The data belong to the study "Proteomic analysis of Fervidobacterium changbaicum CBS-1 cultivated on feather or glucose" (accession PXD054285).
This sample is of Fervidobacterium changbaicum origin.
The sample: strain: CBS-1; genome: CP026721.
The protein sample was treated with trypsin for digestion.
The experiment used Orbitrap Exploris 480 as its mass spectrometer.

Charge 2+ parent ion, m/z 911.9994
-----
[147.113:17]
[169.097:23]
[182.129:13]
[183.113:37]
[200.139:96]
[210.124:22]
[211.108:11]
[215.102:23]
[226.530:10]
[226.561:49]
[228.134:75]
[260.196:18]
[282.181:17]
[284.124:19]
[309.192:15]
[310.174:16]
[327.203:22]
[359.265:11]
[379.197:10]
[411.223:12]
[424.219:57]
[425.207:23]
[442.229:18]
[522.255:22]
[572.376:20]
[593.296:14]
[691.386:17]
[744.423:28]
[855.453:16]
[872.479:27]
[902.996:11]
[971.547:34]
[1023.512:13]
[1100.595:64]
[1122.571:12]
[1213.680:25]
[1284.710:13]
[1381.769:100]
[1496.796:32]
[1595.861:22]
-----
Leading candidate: QVVDPAIEVQGDNVVIK
Certainty: very strong, 99%
PTMs: none | Elemental formula: C80H135N21O27 | Error: +0.3 ppm | Explained intensity: 87% | Cleavages seen: 13 of 16 | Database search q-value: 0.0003 | Protein's organism: Fervidobacterium changbaicum | Precursor neutral mass: 1821.984 Da
Matched peaks: 1381.769 = y13 | 200.139 = a2 | 228.134 = b2 | 1100.595 = y10 | 424.219 = b4-H2O | 971.547 = y9 | 1496.796 = y14 | 744.423 = y7 | 872.479 = y8 | 1213.680 = y11 | 169.097 = internal PA | 425.207 = b4-NH3 | 215.102 = internal VD | 522.255 = b5-NH3 | 327.203 = b3 | 210.124 = b2-H2O | 1595.861 = y15 | 572.376 = y5 | 284.124 = internal DPA | 260.196 = y2 | 442.229 = b4 | 147.113 = y1 | 282.181 = internal PAI | 691.386 = y13^2 | 310.174 = b3-NH3 | 855.453 = y8-NH3 | 309.192 = b3-H2O | 593.296 = b6-NH3 | 1284.710 = y12 | 411.223 = internal VVDP | 359.265 = y3 | 211.108 = b2-NH3 | 902.996 = p-H2O^2